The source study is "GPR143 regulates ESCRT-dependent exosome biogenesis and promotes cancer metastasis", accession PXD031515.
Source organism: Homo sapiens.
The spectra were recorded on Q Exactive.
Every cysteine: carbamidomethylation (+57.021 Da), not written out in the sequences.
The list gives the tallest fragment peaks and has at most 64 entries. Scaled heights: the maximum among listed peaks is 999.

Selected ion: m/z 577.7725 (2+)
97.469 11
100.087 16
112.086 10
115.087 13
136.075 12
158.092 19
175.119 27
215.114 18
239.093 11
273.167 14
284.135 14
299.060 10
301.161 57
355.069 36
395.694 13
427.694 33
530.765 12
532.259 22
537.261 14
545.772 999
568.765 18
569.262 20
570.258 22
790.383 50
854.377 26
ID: no reliable match
Neutral mass: 1153.530 Da